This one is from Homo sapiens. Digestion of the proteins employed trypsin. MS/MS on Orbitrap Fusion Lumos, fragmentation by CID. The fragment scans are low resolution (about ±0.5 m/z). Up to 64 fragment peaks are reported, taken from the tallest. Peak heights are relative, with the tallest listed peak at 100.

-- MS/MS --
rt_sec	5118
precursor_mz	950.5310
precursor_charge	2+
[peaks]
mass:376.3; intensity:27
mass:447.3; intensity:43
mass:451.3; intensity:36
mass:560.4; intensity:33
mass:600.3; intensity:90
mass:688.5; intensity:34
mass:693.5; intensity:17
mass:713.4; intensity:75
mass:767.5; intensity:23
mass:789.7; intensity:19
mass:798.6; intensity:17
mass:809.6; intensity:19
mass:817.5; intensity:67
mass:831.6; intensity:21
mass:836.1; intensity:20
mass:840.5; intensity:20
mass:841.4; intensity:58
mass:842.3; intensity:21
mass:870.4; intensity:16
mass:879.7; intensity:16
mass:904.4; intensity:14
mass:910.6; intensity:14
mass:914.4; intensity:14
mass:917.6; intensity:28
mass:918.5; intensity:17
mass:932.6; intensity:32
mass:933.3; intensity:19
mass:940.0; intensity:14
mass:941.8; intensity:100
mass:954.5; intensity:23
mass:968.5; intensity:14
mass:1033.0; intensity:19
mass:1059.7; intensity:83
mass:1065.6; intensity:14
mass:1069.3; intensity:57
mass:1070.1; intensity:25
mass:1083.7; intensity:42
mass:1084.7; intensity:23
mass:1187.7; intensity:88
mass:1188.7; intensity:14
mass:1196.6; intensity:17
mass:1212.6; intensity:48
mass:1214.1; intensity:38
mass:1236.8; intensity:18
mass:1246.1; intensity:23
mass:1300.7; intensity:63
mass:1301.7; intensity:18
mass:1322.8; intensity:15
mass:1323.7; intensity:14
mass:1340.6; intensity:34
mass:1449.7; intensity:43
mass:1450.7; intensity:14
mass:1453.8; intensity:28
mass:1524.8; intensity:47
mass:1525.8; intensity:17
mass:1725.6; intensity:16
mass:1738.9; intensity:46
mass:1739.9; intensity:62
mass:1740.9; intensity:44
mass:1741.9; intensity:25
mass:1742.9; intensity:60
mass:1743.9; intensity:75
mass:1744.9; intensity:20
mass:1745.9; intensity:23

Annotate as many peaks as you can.
b1	376.3
b2	447.3
y1	451.3
b3	560.4
y2	600.3
b4	688.5
y3	713.4
b5	817.5
y4	841.4
y4 isotope	842.3
precursor-H2O(2+)	941.8
y5	954.5
b7	1059.7
y6-H2O	1065.6
y6	1083.7
y6 isotope	1084.7
b8	1187.7
b8 isotope	1188.7
y7	1212.6
b9	1300.7
b9 isotope	1301.7
y8	1340.6
b10	1449.7
b10 isotope	1450.7
y9	1453.8
y10	1524.8
y10 isotope	1525.8

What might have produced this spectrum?
(+304.21)-AALQEELQLC(+45.99)K(+304.21), 0.99

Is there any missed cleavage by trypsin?
Missed cleavages: none.

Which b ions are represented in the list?
b1, b2, b3, b4, b5, b7, b8, b9 and b10.

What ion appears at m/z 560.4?
For m/z 560.4, the assignment is b3: the first 3 residues (AAL), charge 1+.